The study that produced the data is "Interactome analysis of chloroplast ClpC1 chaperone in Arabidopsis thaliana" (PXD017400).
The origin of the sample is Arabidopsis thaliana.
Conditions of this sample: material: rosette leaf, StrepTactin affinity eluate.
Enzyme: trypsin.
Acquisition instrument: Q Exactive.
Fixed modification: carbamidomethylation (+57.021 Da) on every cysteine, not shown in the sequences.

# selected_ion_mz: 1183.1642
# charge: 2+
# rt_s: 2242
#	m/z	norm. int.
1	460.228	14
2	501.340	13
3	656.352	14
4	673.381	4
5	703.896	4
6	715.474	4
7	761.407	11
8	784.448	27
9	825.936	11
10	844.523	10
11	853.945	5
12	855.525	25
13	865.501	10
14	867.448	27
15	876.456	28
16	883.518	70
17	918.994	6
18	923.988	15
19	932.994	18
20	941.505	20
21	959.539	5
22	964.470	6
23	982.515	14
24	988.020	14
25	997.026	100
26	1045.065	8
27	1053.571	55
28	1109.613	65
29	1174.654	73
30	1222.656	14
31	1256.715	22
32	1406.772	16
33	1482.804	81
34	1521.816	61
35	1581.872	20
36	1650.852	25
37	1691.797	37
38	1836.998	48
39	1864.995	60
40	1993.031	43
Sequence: (fo)-RFQPVKVPEPTVDETIQILK (confidence 0.70)
Neutral mass: 2364.314 Da
Ion assignments: 501.340 -> y(4), 715.474 -> y(6), 844.523 -> y(7), 959.539 -> y(8), 1256.715 -> y(11), 1482.804 -> y(13), 1581.872 -> y(14), 460.228 -> b(3), 656.352 -> b(5), 784.448 -> b(6), 883.518 -> b(7), 1109.613 -> b(9), 1406.772 -> b(12), 703.896 -> b(12)²⁺, 1521.816 -> b(13), 761.407 -> b(13)²⁺, 1650.852 -> b(14), 825.936 -> b(14)²⁺, 876.456 -> b(15)²⁺, 1864.995 -> b(16), 932.994 -> b(16)²⁺, 1993.031 -> b(17), 997.026 -> b(17)²⁺, 1053.571 -> b(18)²⁺, 865.501 -> b(7)-H2O, 867.448 -> b(15)-H2O²⁺, 923.988 -> b(16)-H2O²⁺, 988.020 -> b(17)-H2O²⁺, 1045.065 -> b(18)-NH3²⁺, 855.525 -> a(7), 1836.998 -> a(16), 1174.654 -> p-NH3²⁺